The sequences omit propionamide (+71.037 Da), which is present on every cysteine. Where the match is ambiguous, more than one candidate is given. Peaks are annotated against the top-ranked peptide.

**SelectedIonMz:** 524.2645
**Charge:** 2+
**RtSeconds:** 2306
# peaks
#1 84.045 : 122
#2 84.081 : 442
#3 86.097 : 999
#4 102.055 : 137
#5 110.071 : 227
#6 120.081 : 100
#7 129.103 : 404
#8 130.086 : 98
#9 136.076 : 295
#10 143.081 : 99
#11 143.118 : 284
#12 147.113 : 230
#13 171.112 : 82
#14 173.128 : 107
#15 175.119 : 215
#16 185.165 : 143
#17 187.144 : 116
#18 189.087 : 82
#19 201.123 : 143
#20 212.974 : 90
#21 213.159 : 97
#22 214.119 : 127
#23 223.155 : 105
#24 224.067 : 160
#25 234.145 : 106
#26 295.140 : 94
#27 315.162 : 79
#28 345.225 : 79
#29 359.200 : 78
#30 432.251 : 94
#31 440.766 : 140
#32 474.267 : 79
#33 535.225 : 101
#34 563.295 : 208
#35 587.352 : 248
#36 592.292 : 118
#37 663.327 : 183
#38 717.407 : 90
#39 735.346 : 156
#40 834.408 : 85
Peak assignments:
175.119: y1 +R
535.225: y5
735.346: y7 +TV
834.408: y8 +V
214.119: b3 +GGV
Plausible peptides: {"GGVVTVDMGGR": "90%"}
Monoisotopic mass: 1046.5179 Da; Precursor error: -3.3 ppm; Protein match: von Willebrand factor A domain-containing protein 8 (VWA8, F1MIM5); Location: 1465-1475

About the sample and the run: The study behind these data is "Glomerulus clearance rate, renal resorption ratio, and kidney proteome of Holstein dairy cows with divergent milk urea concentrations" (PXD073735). The material is from Bos taurus. Kidney cortex and medulla powder was lysed, separated by SDS-PAGE, and each lane cut into 10 slices for in-gel trypsin digestion. Peptides were run on EASY-nLC 1200 C18 nanoLC with a Q Exactive HF Orbitrap; slice data merged per animal. Sample conditions: strain: German Holstein; material: kidney cortex and medulla; medium: total mixed ration, 15% crude protein. For digestion, trypsin was used. Which instrument? Q Exactive HF.